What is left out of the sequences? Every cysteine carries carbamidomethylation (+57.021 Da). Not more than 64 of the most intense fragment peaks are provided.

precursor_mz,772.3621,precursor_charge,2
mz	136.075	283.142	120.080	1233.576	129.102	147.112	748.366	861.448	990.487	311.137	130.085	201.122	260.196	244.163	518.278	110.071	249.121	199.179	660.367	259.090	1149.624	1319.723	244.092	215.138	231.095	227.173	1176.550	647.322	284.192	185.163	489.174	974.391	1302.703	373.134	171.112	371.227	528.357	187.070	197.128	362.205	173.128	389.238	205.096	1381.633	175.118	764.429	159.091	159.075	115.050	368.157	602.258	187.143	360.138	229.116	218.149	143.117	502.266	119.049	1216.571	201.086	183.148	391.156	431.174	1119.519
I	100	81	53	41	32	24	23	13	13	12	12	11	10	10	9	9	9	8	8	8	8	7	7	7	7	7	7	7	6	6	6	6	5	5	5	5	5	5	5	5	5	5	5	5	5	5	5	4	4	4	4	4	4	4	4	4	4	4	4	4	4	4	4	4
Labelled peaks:
136.075: Imm-Y
283.142: a2
120.080: Imm-F
1233.576: y11
129.102: y1-18
147.112: y1
748.366: y6
861.448: y7
990.487: y8
311.137: b2
130.085: y1-17
260.196: y2
518.278: y4
259.090: internal EE
244.092: internal GGE
215.138: internal IT
231.095: internal TE
1176.550: y10
647.322: y5
373.134: internal GGEE
371.227: y3-18
187.070: internal GE
197.128: internal IT-18
389.238: y3
205.096: internal FG
159.075: internal GE-28
115.050: internal GG
368.157: b3
187.143: internal IT-28
360.138: internal TEE
391.156: internal FGGE
1119.519: y9
Best hit: YFGGEEITEEEIK, probability 99%
Chemical formula: C69H102N14O26 | Theoretical neutral mass: 1542.7090 Da | Matched intensity: 74% | Bonds covered: 11 of 12 | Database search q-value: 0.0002 | Measured neutral mass: 1542.710 Da | Stretches of unproven order: Y1-F2

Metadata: Proteins were digested with trypsin. Fragmentation was carried out by HCD, with Q Exactive Plus as the instrument.